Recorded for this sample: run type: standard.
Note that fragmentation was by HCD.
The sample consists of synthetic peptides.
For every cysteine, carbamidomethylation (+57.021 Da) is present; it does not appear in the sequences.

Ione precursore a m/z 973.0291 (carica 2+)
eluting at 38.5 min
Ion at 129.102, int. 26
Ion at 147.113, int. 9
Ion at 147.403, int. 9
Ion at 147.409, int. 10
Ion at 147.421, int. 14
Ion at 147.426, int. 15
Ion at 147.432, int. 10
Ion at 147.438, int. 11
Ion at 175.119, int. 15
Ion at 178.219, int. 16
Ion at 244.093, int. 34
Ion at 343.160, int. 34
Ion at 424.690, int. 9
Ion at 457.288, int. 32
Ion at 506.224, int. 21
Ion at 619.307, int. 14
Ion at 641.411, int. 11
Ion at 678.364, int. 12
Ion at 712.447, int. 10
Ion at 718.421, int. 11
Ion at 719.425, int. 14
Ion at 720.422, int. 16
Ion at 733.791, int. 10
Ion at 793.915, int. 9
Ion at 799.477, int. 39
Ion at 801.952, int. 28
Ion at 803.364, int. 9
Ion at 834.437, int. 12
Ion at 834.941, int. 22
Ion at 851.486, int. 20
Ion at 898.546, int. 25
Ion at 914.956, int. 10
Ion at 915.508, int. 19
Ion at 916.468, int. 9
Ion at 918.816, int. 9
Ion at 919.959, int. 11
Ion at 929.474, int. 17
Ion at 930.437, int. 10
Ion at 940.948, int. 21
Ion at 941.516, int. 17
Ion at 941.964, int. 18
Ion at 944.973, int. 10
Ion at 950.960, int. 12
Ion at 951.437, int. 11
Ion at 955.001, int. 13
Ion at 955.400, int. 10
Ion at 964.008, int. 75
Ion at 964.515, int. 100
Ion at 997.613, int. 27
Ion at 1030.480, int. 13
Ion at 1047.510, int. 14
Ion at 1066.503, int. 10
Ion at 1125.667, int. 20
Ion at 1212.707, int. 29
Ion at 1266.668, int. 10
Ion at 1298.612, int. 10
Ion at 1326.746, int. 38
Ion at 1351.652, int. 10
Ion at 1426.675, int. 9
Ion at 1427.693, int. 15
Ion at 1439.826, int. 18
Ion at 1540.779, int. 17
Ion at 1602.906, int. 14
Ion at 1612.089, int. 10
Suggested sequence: DQVYLNSQVVSAAIGPKR (prob. 99%)
Precursor error: +0.4 ppm | Order not fixed by the main ion series: A13-I14, G15-K17
Peak annotations: 175.119 [y1], 244.093 [b2], 343.160 [b3], 457.288 [y4], 506.224 [b4], 619.307 [b5], 641.411 [y6], 712.447 [y7], 720.422 [y14++], 799.477 [y8], 801.952 [y15++], 803.364 [b7-NH3], 851.486 [y16++], 898.546 [y9], 915.508 [y17++], 930.437 [b8-H2O], 964.515 [precursor-NH3++], 997.613 [y10], 1030.480 [b9-NH3], 1047.510 [b9], 1125.667 [y11], 1212.707 [y12], 1326.746 [y13], 1439.826 [y14], 1602.906 [y15]